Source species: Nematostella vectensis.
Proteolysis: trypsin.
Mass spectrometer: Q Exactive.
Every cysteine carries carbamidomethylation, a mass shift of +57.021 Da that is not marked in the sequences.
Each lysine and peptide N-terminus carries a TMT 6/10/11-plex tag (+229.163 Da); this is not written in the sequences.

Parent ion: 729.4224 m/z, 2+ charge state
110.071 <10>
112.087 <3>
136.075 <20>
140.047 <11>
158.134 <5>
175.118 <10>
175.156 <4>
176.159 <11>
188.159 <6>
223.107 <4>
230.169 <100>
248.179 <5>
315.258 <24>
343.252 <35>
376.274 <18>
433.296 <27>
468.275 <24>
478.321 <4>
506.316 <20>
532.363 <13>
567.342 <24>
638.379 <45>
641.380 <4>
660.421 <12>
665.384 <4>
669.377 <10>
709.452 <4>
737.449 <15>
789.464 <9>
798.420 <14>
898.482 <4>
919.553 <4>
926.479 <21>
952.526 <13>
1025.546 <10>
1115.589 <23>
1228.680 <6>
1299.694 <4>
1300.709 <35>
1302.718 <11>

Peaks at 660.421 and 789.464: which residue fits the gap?
The peaks are 129.043 apart, matching glutamate (E) with residue mass 129.043.

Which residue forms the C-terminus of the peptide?
Lysine [K].

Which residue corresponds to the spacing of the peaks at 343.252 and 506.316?
The interval measures 163.064 and matches tyrosine (Y), residue mass 163.063.

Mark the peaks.
136.075 Imm-Y
230.169 whole tag
315.258 a1
343.252 b1
376.274 y1
433.296 y2
478.321 a2
506.316 b2
532.363 y3
641.380 a3
660.421 y4
669.377 b3
789.464 y5
798.420 b4
898.482 a5
926.479 b5
952.526 y6
1025.546 b6
1115.589 y7

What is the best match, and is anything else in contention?
IYYEQVGK (99%)